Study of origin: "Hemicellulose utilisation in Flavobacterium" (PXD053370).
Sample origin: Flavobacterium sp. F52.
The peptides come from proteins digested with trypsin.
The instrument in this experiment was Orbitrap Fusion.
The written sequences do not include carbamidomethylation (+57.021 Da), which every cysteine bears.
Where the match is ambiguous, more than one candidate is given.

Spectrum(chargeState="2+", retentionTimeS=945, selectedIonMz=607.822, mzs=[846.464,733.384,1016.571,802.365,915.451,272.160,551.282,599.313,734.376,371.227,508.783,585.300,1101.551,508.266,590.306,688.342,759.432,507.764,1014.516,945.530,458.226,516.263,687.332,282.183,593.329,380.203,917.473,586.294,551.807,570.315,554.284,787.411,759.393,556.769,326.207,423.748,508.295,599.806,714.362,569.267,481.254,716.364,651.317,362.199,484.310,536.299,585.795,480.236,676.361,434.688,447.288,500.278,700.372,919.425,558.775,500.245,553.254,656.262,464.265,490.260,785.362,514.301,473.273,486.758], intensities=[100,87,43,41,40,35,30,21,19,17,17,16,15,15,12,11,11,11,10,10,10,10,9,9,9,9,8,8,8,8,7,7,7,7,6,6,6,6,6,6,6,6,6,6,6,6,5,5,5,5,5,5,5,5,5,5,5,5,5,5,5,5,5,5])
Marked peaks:
y3 +NTK 362.199
y5 +SH 586.294
y6 +T 687.332
y7 +D 802.365
y8 +L 915.451
y8^2+ 458.226
y9 +V 1014.516
y9^2+ 507.764
y10 +S 1101.551
y10^2+ 551.282
y4-H2O 481.254
y5-NH3 569.267
b3-H2O 282.183
precursor-NH3^2+ 599.313
First choice: ISVLDTSHNTK (0.99)
Chemical formula: C51H87N15O19; Calculated monoisotopic mass: 1213.6303 Da; Share of listed intensity explained: 27%; Cleavages seen: 7 of 10; Precursor neutral mass: 1213.629 Da